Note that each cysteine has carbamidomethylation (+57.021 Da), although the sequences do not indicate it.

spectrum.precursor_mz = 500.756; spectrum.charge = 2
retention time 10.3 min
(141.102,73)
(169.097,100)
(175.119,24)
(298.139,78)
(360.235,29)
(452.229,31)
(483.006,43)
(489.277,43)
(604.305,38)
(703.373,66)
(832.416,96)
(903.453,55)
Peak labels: 175.119 [y1 +R]; 360.235 [y3 +KG]; 489.277 [y4 +E]; 604.305 [y5 +D]; 703.373 [y6 +V]; 832.416 [y7 +E]; 903.453 [y8 +A]; 452.229 [y8(2+)]; 169.097 [b2 +PA]; 298.139 [b3 +E]; 141.102 [a2]
Peptide matches:
1) PAEVDEKGR, 0.99
Modifications: none | Theoretical neutral mass: 999.4985 Da | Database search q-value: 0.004 | Observed mass: 999.497 Da | Termini: one end was not made by the enzyme

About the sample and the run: Enzyme: trypsin. Analysis was carried out on Orbitrap Astral.